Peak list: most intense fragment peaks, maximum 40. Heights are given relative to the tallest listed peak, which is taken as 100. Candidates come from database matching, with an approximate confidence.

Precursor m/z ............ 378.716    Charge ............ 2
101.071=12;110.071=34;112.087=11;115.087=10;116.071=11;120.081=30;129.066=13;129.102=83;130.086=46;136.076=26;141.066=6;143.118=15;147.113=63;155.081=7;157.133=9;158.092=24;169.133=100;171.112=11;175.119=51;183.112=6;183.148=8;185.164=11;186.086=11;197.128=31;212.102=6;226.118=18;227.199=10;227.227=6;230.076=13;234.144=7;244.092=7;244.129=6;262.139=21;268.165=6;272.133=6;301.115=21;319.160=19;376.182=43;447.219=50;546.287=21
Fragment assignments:
  101.071 immonium Q
  129.102 y1-H2O
  130.086 y1-NH3
  147.113 y1
  183.148 a2
  244.129 y2-H2O
  262.139 y2
  301.115 int(QGD)
  319.160 y3
  447.219 y4
  546.287 y5
Match: LPVQGDK
P(correct): 50%
Other candidates: IPVAGGDK [40%]
Different peptides fit this precursor.

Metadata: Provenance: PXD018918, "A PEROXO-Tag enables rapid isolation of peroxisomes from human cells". Origin (species): Homo sapiens. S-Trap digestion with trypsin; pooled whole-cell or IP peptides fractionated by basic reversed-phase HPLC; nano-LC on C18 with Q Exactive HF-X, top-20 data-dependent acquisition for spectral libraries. Recorded for this sample: strain: HEK293T; material: whole-cell lysate; extract: none (whole-cell digest); pool: Control-PEROXO and HA-PEROXO cells combined, high pH fractionated. Digestion of the proteins employed trypsin. The peptides were measured on Q Exactive HF-X.